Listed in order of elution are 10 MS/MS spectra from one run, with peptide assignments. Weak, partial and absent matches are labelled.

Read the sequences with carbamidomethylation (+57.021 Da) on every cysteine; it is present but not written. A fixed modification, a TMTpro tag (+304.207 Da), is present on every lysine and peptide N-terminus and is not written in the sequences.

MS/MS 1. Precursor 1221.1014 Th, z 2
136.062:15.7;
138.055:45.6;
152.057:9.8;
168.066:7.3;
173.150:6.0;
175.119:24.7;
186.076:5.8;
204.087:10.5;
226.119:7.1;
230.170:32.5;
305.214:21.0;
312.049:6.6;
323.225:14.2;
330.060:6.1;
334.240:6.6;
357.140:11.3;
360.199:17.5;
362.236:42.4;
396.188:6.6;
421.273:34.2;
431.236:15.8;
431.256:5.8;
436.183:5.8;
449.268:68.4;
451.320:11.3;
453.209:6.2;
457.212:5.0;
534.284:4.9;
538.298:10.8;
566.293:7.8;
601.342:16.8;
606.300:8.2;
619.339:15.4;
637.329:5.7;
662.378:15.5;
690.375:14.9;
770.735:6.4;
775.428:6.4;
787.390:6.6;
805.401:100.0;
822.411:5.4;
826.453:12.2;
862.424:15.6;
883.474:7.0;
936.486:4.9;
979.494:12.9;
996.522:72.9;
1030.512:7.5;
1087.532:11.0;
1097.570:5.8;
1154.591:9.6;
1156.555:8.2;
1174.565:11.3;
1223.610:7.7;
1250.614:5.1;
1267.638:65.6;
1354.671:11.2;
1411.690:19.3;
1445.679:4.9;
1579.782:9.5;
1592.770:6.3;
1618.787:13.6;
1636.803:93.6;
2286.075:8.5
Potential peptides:
- GSP[+15.9949]GADGPAGSP[+15.9949]GTP[+15.9949]GPQGIAGQR | 0.75
Explained peaks: {"175.119": "y1", "360.199": "y3", "431.236": "y4", "601.342": "y6", "826.453": "y8", "883.474": "y9", "996.522": "y10", "1097.570": "y11", "1154.591": "y12", "1267.638": "y13", "1354.671": "y14", "1411.690": "y15", "1579.782": "y17", "1636.803": "y18", "362.236": "b1", "449.268": "b2", "619.339": "b4", "690.375": "b5", "805.401": "b6", "862.424": "b7", "1030.512": "b9", "1087.532": "b10", "1174.565": "b11", "1445.679": "b14", "979.494": "y10-NH3", "1250.614": "y13-NH3", "1618.787": "y18-H2O", "431.256": "b2-H2O", "787.390": "b6-H2O", "1156.555": "b11-H2O", "334.240": "a1", "421.273": "a2", "662.378": "a5", "226.119": "int(PQ)", "357.140": "int(P[+15.9949]GAD)", "396.188": "int(P[+15.9949]GPQ)", "453.209": "int(P[+15.9949]GPQG)", "566.293": "int(P[+15.9949]GPQGI)", "305.214": "cleaved tag"}

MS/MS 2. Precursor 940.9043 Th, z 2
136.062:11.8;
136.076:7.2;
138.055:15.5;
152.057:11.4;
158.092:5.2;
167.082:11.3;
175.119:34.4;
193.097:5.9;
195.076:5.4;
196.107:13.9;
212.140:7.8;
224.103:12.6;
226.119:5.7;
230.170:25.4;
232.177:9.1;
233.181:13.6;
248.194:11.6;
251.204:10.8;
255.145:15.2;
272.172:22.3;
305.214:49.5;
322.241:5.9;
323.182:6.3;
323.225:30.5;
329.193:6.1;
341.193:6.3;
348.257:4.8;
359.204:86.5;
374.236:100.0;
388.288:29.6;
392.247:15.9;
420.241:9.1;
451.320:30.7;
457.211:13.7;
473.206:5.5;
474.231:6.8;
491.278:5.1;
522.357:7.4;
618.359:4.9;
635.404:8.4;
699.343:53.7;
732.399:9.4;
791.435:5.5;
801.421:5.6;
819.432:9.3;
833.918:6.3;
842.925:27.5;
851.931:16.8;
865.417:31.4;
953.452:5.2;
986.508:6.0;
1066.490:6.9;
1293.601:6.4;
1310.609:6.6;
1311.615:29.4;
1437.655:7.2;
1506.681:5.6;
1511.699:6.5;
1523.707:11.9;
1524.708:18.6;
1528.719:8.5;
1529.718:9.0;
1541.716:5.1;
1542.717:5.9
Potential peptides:
- S[+79.9663]PFNSPS[+79.9663]PQDSPR at M+1 | 0.98
Modifications: phosphorylation on S1 and phosphorylation on S7; Organism: Mus musculus
Explained peaks: {"175.119": "y1", "272.172": "y2", "359.204": "y3", "474.231": "y4", "699.343": "y6", "158.092": "y1-NH3", "255.145": "y2-NH3", "341.193": "y3-H2O", "865.417": "y8-H3PO4", "1066.490": "y10-H3PO4", "1310.609": "y12-H3PO4", "618.359": "b3-H3PO4", "732.399": "b4-H3PO4", "819.432": "b5-H3PO4", "305.214": "cleaved tag", "1311.615": "y12-H3PO4 13C"}

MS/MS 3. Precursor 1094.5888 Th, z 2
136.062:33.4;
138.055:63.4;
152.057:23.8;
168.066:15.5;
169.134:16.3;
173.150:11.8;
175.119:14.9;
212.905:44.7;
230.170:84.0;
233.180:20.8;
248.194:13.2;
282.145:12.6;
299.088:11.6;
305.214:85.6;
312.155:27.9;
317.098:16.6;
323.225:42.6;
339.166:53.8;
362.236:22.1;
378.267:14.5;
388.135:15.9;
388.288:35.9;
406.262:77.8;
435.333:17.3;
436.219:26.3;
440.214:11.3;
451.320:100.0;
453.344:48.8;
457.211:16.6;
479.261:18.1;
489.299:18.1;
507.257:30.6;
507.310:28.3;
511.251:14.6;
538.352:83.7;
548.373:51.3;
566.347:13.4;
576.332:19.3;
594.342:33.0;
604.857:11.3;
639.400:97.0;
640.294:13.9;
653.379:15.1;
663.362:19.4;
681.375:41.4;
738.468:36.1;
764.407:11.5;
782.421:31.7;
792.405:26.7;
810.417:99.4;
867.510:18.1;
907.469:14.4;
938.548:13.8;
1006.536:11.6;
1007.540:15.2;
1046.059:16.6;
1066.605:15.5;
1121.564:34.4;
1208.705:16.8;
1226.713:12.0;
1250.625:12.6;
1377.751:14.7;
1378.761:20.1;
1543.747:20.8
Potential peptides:
- TTSSEPVDQAEVTSK at M+1 | 0.99
Modifications: only the fixed ones; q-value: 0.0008; Organism: Mus musculus
Explained peaks: {"451.320": "y1", "538.352": "y2", "639.400": "y3", "738.468": "y4", "867.510": "y5", "938.548": "y6", "1066.605": "y7", "1377.751": "y10", "406.262": "b1", "507.310": "b2", "594.342": "b3", "681.375": "b4", "810.417": "b5", "907.469": "b6", "1006.536": "b7", "1121.564": "b8", "489.299": "b2-H2O", "576.332": "b3-H2O", "663.362": "b4-H2O", "792.405": "b5-H2O", "378.267": "a1", "566.347": "a3", "653.379": "a4", "782.421": "a5", "312.155": "int(PVD)", "440.214": "int(PVDQ)", "511.251": "int(PVDQA)", "640.294": "int(PVDQAE)", "305.214": "cleaved tag", "1007.540": "b7 13C", "1378.761": "y10 13C"}

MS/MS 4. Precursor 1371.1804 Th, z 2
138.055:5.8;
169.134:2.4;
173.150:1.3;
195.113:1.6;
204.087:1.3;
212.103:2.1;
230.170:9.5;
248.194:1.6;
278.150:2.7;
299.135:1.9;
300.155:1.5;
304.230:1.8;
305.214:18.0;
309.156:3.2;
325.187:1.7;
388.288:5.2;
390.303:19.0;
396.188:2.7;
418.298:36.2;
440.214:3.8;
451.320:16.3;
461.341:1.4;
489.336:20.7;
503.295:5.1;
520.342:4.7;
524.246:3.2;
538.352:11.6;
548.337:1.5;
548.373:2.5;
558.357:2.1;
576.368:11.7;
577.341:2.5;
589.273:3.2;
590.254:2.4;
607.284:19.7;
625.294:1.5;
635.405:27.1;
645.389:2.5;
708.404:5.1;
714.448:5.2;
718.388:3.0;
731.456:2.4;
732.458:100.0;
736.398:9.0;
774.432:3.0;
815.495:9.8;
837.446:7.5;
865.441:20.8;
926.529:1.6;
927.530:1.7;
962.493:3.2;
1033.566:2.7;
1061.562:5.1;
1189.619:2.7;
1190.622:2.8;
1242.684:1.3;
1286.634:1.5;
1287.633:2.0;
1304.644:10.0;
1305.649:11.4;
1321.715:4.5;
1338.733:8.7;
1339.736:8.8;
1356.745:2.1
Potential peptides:
- IASCEPVQDPPNSQT[+79.9663]PPSK at M+1 | 0.95
- IASCEPVQDPPNS[+79.9663]QTPPSK at M+1 | 0.05
Modifications: phosphorylation on T15; Organism: Mus musculus
Explained peaks (first sequence): {"451.320": "y1", "538.352": "y2", "635.405": "y3", "732.458": "y4", "418.298": "b1", "489.336": "b2", "576.368": "b3", "736.398": "b4", "865.441": "b5", "962.493": "b6", "1061.562": "b7", "1189.619": "b8", "1304.644": "b9", "520.342": "y2-H2O", "714.448": "y4-H2O", "815.495": "y5-H3PO4", "1338.733": "y10-H3PO4", "558.357": "b3-H2O", "718.388": "b4-H2O", "1286.634": "b9-H2O", "1287.633": "b9-NH3", "390.303": "a1", "461.341": "a2", "548.373": "a3", "708.404": "a4", "837.446": "a5", "1033.566": "a7", "195.113": "int(PP)", "212.103": "int(PN)", "299.135": "int(PNS)", "309.156": "int(PPN)", "325.187": "int(PVQ)", "396.188": "int(PPNS)", "440.214": "int(PVQD)", "524.246": "int(PPNSQ)", "305.214": "cleaved tag", "1190.622": "b8 13C", "1305.649": "b9 13C", "1339.736": "y10-H3PO4 13C"}

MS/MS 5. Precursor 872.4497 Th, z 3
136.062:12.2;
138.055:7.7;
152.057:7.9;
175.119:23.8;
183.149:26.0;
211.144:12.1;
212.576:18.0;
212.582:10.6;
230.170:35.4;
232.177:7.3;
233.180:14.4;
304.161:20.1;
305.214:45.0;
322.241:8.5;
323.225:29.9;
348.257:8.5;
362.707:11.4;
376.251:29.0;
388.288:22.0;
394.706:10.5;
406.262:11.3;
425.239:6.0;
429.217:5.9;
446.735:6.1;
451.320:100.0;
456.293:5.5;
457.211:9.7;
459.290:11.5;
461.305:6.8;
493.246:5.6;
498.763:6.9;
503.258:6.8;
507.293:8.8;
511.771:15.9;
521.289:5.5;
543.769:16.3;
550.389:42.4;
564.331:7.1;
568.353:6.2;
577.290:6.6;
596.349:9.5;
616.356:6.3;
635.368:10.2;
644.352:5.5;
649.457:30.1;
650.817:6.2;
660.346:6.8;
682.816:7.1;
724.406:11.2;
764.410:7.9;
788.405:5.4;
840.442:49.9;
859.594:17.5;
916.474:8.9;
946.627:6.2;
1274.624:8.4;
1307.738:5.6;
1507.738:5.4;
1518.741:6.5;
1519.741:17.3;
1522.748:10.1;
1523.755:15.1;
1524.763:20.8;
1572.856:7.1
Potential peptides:
- AM[+15.9949]HQSQTMEGCSSPIVVK at M+1 | 0.85
- AMHQSQTM[+15.9949]EGCSSPIVVK at M+1 | 0.10
- AMH[+15.9949]QSQTMEGCSSPIVVK at M+1 | 0.05
Modifications: oxidation on M2; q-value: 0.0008; Organism: Mus musculus
Explained peaks (first sequence): {"451.320": "y1", "550.389": "y2", "649.457": "y3", "859.594": "y5", "946.627": "y6", "376.251": "b1", "660.346": "b3", "788.405": "b4", "394.706": "b4++", "682.816": "b9++", "459.290": "b2-CH4SO", "596.349": "b3-CH4SO", "724.406": "b4-CH4SO", "429.217": "b5-H2O++", "493.246": "b6-H2O++", "543.769": "b7-H2O++", "348.257": "a1", "305.214": "cleaved tag"}

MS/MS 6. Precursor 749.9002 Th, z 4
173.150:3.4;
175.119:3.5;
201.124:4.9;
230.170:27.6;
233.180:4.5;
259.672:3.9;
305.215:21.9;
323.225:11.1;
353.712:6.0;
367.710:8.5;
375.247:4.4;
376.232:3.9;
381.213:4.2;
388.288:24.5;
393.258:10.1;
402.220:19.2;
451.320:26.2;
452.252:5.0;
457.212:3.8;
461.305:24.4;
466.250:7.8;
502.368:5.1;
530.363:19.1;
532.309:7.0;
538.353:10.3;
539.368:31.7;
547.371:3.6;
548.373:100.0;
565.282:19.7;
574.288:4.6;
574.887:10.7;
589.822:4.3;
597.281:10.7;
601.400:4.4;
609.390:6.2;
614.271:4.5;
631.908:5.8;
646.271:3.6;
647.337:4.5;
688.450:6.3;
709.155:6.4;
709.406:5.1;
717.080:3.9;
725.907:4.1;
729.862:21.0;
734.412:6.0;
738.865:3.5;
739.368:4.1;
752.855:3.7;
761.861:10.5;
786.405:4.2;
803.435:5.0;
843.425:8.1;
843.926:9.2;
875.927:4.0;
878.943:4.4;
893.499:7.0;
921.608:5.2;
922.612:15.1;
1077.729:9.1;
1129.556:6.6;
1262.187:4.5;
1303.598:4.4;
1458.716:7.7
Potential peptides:
- GRSES[+79.9663]QM[+15.9949]DITDINAPKPK at M+1 | 0.99
Modifications: phosphorylation on S5 and oxidation on M7; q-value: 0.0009; Organism: Mus musculus
Explained peaks: {"451.320": "y1", "548.373": "y2", "1077.729": "y4", "539.368": "y4++", "574.887": "y5++", "631.908": "y6++", "688.450": "y7++", "259.672": "b2++", "734.412": "b4", "367.710": "b4++", "646.271": "b8++", "530.363": "y2-H2O", "803.435": "b5-H3PO4", "402.220": "b5-H3PO4++", "466.250": "b6-H3PO4++", "597.281": "b8-H3PO4++", "761.861": "b11-H3PO4++", "601.400": "int(APK)", "305.215": "cleaved tag"}

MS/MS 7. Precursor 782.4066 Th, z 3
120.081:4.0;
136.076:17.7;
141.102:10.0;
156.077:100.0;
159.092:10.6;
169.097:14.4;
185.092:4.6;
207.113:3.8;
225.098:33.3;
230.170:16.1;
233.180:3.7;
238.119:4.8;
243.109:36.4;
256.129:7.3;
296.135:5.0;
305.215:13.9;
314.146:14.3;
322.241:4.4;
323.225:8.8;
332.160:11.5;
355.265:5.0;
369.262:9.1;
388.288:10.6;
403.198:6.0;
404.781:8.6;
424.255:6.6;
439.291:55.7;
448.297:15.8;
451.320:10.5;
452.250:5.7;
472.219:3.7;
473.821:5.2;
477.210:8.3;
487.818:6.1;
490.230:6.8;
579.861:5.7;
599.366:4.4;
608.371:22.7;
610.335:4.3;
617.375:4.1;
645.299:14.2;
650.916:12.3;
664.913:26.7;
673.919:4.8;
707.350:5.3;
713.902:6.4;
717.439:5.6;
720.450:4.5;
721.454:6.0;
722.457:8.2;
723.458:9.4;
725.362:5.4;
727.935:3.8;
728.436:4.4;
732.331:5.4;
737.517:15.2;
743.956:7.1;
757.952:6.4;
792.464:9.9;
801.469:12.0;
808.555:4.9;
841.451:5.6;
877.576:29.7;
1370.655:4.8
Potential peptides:
- KAS[+79.9663]PPSGLWSPAYASH at M+1 | 0.95
Modifications: phosphorylation on S3; Organism: Mus musculus
Explained peaks: {"156.077": "y1", "243.109": "y2", "314.146": "y3", "477.210": "y4", "645.299": "y6", "732.331": "y7", "737.517": "b1", "369.262": "b1++", "808.555": "b2", "404.781": "b2++", "713.902": "b8++", "225.098": "y2-H2O", "296.135": "y3-H2O", "877.576": "b3-H3PO4", "439.291": "b3-H3PO4++", "487.818": "b4-H3PO4++", "579.861": "b6-H3PO4++", "608.371": "b7-H3PO4++", "664.913": "b8-H3PO4++", "757.952": "b9-H3PO4++", "801.469": "b10-H3PO4++", "841.451": "b10-H2O++", "141.102": "int(PA-CO)", "169.097": "int(PA)", "185.092": "int(PS)", "238.119": "int(SPA-H2O)", "256.129": "int(SPA)", "332.160": "int(PAY)", "403.198": "int(PAYA)", "452.250": "int(PPSGL)", "490.230": "int(PAYAS)", "136.076": "Imm-Y", "159.092": "Imm-W", "305.215": "cleaved tag"}

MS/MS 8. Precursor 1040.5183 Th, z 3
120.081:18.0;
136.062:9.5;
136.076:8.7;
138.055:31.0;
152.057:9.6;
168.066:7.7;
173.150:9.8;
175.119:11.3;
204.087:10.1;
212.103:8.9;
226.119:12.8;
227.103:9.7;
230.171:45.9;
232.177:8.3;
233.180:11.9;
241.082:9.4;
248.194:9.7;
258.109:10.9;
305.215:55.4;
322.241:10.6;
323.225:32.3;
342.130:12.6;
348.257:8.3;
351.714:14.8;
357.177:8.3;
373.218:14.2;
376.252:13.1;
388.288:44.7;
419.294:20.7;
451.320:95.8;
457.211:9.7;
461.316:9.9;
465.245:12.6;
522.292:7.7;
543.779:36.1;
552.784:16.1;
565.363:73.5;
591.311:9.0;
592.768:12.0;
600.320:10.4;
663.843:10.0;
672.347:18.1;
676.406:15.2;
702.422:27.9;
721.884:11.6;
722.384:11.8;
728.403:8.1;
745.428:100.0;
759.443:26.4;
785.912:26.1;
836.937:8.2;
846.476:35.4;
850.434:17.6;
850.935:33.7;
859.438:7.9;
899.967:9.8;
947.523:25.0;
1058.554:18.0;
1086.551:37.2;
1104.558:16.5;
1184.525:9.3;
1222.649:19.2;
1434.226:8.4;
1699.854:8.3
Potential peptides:
- RSQS[+79.9663]PEDLSGVQEVFQTSGHNK at M+1 | 0.98
Modifications: phosphorylation on S4; Organism: Mus musculus
Explained peaks: {"451.320": "y1", "565.363": "y2", "702.422": "y3", "351.714": "y3++", "759.443": "y4", "846.476": "y5", "947.523": "y6", "1222.649": "y8", "461.316": "b1", "676.406": "b3", "1184.525": "b7", "592.768": "b7++", "1058.554": "y7-NH3", "859.438": "y13-NH3++", "745.428": "b4-H3PO4", "373.218": "b4-H3PO4++", "1086.551": "b7-H3PO4", "543.779": "b7-H3PO4++", "600.320": "b8-H3PO4++", "672.347": "b10-H3PO4++", "721.884": "b11-H3PO4++", "785.912": "b12-H3PO4++", "1699.854": "b13-H3PO4", "850.434": "b13-H3PO4++", "899.967": "b14-H3PO4++", "227.103": "int(PE)", "258.109": "int(QE)", "342.130": "int(PED)", "357.177": "int(VQE)", "120.081": "Imm-F", "305.215": "cleaved tag", "722.384": "b11-H3PO4++ 13C", "850.935": "b13-H3PO4++ 13C"}

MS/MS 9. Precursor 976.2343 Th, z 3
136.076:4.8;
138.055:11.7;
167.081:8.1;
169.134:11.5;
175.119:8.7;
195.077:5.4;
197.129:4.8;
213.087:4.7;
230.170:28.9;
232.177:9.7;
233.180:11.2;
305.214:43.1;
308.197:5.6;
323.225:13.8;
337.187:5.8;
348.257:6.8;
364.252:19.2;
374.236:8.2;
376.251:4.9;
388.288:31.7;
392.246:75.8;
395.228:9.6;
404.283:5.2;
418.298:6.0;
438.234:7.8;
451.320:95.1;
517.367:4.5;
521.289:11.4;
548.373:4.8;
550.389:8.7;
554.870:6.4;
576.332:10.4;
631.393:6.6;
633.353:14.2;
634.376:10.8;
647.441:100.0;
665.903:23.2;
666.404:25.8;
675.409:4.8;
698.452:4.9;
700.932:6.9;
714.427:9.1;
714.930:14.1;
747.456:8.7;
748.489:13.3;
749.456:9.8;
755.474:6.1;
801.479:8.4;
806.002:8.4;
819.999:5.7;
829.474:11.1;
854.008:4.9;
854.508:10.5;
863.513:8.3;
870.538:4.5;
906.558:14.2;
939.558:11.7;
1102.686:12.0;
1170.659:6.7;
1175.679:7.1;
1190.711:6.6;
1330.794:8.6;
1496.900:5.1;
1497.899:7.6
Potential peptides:
- SPSGPVKS[+79.9663]PPLSPVGTTPVK at M+2 | 0.99
Modifications: phosphorylation on S8; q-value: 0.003; Organism: Mus musculus
Explained peaks: {"451.320": "y1", "550.389": "y2", "647.441": "y3", "748.489": "y4", "906.558": "y6", "1102.686": "y8", "1496.900": "y12", "392.246": "b1", "576.332": "b3", "633.353": "b4", "829.474": "b6", "631.393": "b7++", "1330.794": "b8-H3PO4", "665.903": "b8-H3PO4++", "714.427": "b9-H3PO4++", "364.252": "a1", "801.479": "a6", "169.134": "int(PV-CO)", "197.129": "int(PV)", "308.197": "int(PPL)", "395.228": "int(PPLS)", "438.234": "int(PSGPV)", "870.538": "int(PSGPVK)", "305.214": "cleaved tag", "666.404": "b8-H3PO4++ 13C", "714.930": "b9-H3PO4++ 13C", "1497.899": "y12 13C"}

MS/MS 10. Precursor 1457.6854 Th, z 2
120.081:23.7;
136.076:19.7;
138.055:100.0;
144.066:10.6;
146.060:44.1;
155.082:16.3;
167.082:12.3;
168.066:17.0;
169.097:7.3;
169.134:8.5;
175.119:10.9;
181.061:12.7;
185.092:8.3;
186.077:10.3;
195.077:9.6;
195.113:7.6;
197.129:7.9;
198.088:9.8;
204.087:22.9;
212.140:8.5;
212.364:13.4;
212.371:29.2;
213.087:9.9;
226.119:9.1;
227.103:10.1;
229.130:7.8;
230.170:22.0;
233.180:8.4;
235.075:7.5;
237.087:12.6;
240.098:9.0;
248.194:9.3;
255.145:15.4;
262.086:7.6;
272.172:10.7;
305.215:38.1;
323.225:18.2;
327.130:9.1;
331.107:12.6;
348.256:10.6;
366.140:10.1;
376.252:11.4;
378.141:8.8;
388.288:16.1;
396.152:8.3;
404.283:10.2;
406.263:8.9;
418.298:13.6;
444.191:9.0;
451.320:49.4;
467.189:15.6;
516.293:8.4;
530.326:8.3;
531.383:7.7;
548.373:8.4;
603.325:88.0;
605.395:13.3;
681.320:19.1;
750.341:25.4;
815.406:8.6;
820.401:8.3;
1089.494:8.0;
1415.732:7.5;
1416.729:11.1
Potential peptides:
- TCDS[+79.9663]PQNPVDFISGPVPDSPFPR at M+1 | 0.90
Modifications: phosphorylation on S4; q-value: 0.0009; Organism: Mus musculus
Explained peaks: {"175.119": "y1", "272.172": "y2", "516.293": "y4", "603.325": "y5", "815.406": "y7", "1415.732": "y13", "406.263": "b1", "681.320": "b3", "255.145": "y2-NH3", "750.341": "b4-H3PO4", "1089.494": "b7-H3PO4", "120.081": "Imm-F", "305.215": "cleaved tag", "1416.729": "y13 13C"}

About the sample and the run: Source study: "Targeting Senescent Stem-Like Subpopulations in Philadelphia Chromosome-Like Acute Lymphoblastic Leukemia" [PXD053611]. Material from Mus musculus was analysed. Experimental condition: run type: fraction series; material: leukemia cells from xenograft; health: CRLF2-rearranged Ph-like B-cell acute lymphoblastic leukemia; treatment: ruxolitinib in vivo; extract: TiO2 phosphopeptide enrichment; mixed channels: ruxolitinib 0, 3, 7, 28, 56 days in two xenograft models; fraction: 19. The proteins had been digested by trypsin. Instrument and fragmentation method: Q Exactive HF, HCD.